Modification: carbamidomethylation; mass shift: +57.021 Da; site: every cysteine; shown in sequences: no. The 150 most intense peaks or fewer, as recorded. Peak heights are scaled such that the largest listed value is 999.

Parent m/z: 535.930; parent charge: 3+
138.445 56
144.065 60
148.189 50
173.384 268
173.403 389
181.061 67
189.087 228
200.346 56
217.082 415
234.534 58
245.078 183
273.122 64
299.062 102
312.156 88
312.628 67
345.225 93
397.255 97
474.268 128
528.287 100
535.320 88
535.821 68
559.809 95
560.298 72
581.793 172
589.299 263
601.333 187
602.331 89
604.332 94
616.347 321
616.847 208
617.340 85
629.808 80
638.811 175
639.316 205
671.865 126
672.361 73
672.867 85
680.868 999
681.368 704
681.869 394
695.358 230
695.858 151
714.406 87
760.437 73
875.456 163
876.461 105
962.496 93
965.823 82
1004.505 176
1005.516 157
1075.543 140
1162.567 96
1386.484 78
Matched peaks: 189.087 a2, 217.082 b2, 312.156 b3-H2O, 397.255 y3, 581.793 y10 2+, 629.808 y11-H2O 2+, 638.811 y11 2+, 639.316 y11 2+ 13C, 695.358 y12 2+, 695.858 y12 2+ 13C, 760.437 y6, 875.456 y7, 876.461 y7 13C, 1004.505 y8, 1005.516 y8 13C, 1075.543 y9, 1162.567 y10
Sequence: DTLNSAEDSYLHLK
Assignment confidence: almost certain, 99%
Formula: C69H108N18O26; Bonds covered: 8 of 13; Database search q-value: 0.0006; Order taken from the database: D1-T2, S9-L11, H12-K14

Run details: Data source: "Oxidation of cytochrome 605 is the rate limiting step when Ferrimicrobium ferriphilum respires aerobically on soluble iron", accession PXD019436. Sampled organism(s): Ferrimicrobium acidiphilum DSM 19497. Cells lysed in 1% SDS with sonication, reduced with TCEP, alkylated with iodoacetamide, chloroform-methanol precipitated, trypsin digested, SepPak cleaned, basic reverse phase fractionated into 12 fractions; nano C18 LC on Orbitrap Fusion, DDA HCD. Sample conditions: run type: fraction series; strain: DSM 19497; material: cells; fraction: basic reverse phase fraction 05. The proteins underwent trypsin digestion. The mass spectrometer used was Orbitrap Fusion, with HCD as the fragmentation method.